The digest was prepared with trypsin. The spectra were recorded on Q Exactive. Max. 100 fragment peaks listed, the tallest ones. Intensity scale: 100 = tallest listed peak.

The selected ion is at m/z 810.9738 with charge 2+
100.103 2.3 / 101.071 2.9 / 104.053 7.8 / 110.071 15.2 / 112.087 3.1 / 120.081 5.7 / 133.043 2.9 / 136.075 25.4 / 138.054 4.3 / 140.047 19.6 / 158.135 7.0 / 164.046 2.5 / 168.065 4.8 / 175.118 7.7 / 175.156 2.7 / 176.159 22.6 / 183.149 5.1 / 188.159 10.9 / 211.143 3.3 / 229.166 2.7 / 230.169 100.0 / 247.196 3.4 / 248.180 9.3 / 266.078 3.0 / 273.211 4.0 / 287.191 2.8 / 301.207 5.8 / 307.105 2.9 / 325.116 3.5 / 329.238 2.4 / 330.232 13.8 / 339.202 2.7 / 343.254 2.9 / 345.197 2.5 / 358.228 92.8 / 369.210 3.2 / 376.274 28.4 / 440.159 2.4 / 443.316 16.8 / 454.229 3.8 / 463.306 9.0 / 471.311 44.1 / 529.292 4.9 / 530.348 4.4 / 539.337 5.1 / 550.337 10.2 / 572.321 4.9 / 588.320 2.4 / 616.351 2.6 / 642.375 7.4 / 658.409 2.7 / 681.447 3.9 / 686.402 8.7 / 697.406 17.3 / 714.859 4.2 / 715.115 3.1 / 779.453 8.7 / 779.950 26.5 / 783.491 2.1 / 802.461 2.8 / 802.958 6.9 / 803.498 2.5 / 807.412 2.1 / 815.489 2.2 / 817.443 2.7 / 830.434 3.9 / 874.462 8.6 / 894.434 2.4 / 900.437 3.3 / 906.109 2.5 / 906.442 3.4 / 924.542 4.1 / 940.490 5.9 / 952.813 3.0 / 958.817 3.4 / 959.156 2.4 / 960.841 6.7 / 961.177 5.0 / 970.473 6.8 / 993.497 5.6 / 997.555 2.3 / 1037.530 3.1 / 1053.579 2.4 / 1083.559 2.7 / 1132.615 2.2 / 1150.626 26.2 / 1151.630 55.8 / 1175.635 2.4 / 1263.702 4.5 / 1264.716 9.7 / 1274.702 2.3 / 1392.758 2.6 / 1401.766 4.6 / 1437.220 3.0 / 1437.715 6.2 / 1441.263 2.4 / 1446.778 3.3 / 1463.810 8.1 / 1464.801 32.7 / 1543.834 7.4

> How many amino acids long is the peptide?
A total of 10 residues.

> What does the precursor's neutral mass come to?
Computed: 1619.933 Da. Method: (m/z − 1.00728) × 2.

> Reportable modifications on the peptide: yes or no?
Yep: a TMT 6/10/11-plex tag on the N-terminus and a TMT 6/10/11-plex tag on K10.

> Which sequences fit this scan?
1. (+229.16)-QIPLQDFSSK(+229.16) (confident, 99%)

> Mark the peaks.
immonium Q (101.071); immonium F (120.081); intact tag (230.169); a1 (330.232); int(PLQ) (339.202); b1 (358.228); y1 (376.274); a2 (443.316); int(PLQD) (454.229); y2 (463.306); b2 (471.311); y3 (550.337); b4 (681.447); y4 (697.406); p-NH3++ (802.461); y6 (940.490); y7 (1053.579); y8-H2O (1132.615); y8 (1150.626); y9 (1263.702)

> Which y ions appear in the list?
y1, y2, y3, y4, y6, y7, y8 and y9.

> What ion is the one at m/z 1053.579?
Peak at m/z 1053.579, assigned y7: the last 7 residues (LQDFSSK), charge 1+.

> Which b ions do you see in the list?
b1, b2 and b4.

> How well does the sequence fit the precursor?
From the calculated m/z, 810.9717, an error of +2.6 ppm follows.